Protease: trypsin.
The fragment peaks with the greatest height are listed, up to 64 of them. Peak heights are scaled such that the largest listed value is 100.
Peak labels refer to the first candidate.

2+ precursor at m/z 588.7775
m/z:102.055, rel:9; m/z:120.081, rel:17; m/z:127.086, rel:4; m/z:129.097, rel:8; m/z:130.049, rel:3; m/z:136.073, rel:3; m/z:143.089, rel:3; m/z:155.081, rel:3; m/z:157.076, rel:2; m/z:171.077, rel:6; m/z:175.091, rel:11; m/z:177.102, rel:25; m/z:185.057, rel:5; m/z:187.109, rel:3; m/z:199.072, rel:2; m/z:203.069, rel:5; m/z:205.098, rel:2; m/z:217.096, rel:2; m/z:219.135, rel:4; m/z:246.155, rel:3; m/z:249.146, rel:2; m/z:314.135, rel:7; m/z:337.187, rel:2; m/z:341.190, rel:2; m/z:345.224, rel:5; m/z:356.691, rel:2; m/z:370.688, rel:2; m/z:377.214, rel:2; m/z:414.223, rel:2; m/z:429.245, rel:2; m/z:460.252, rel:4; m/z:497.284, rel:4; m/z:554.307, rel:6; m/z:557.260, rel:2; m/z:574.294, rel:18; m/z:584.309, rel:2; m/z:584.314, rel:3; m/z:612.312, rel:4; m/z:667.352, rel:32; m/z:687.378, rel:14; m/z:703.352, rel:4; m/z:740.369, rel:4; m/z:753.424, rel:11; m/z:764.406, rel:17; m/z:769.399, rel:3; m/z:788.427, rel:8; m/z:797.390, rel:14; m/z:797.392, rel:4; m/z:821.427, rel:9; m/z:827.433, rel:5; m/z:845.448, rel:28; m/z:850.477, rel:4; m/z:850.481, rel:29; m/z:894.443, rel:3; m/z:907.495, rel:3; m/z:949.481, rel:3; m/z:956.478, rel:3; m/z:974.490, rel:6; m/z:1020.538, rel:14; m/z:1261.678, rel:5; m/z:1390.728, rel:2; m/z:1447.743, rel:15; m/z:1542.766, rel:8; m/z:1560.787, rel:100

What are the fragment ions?
ion	m/z
y(2)	246.155
y(3)	345.224
y(4)	460.252
y(5)	574.294
y(6)	687.378
y(7)	788.427
y(8)	845.448
y(9)	974.490
y(8)-18	827.433
y(8)-18^2	414.223
y(9)-18	956.478
b(2)-18	185.057
Imm-E	102.055

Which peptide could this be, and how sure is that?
{"DSEGTINDVAR": "99%"}

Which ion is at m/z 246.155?
m/z 246.155 is due to y(2), that is, the last 2 residues (AR), charge 1+.

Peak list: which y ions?
y2, y3, y4, y5, y6, y7, y8 and y9.

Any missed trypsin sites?
Missed sites: 0.

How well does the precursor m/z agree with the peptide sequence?
The m/z calculates to 588.7782, so the error is -1.2 ppm.